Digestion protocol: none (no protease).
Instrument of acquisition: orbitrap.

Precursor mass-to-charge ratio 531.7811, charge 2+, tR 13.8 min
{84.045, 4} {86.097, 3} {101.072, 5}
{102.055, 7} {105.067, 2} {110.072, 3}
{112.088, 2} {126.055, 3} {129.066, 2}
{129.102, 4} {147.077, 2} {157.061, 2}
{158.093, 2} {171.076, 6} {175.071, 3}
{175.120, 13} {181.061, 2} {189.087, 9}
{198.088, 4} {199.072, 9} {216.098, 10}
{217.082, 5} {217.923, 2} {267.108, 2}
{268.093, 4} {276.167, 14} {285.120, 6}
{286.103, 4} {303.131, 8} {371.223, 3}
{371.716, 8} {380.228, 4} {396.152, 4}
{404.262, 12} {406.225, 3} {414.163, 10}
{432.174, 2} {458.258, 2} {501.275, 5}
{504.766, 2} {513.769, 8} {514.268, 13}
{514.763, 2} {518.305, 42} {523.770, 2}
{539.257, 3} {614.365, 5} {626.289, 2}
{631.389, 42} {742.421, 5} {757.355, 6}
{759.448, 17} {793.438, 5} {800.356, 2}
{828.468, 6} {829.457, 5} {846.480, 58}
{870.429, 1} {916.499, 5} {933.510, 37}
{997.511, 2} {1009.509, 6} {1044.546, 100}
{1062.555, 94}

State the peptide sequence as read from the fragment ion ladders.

The precursor ion at m/z 531.7811 carries charge 2+, so its neutral mass is 1061.548 Da.

With water plus a proton (19.018) as the starting point, the y ladder from the C-terminus reads:
y1 175.120: +156.102 = R
y2 276.167: +101.047 = T
y3 404.262: +128.095 = K
y4 518.305: +114.043 = N
y5 631.389: +113.084 = L/I
y6 759.448: +128.059 = Q
y7 846.480: +87.032 = S
y8 933.510: +87.030 = S
Step from the last y ion to MH+: 129.04 = E

b series, reading in from the N-terminus, initial value a proton (1.007):
b2 217.082: +216.075 = a gap that could be C + L/I, or D + T, or E + S
b4 432.174: +215.092 = a gap that could be N + T, or Q + S

The peptide matched here is ESSQLNKTR; its mass is calculated as 1061.547 Da. The steps do not tell L from I, so the letters chosen there are not shown by the ladders.

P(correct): 99%
Labelled peaks:
m/z 84.045: imm(E-H2O)
m/z 86.097: imm(L/I)
m/z 101.072: imm(Q)
m/z 102.055: a1
m/z 112.088: imm(R-NH3)
m/z 147.077: int(SS-CO)
m/z 157.061: int(SS-H2O)
m/z 158.093: y1-NH3
m/z 175.071: int(SS)
m/z 175.120: y1
m/z 189.087: a2
m/z 198.088: int(SQ-H2O)
m/z 199.072: b2-H2O
m/z 216.098: int(SQ)
m/z 217.082: b2
m/z 276.167: y2
m/z 285.120: int(SSQ-H2O)
m/z 286.103: b3-H2O
m/z 303.131: int(SSQ)
m/z 371.223: y6-H2O²⁺
m/z 371.716: y6-NH3²⁺
m/z 380.228: y6²⁺
m/z 404.262: y3
m/z 414.163: b4-H2O
m/z 432.174: b4
m/z 458.258: y8-H2O²⁺
m/z 501.275: y4-NH3
m/z 518.305: y4
m/z 614.365: y5-NH3
m/z 631.389: y5
m/z 742.421: y6-NH3
m/z 759.448: y6
m/z 828.468: y7-H2O
m/z 829.457: y7-NH3
m/z 846.480: y7
m/z 870.429: b8-H2O
m/z 933.510: y8
m/z 1062.555: p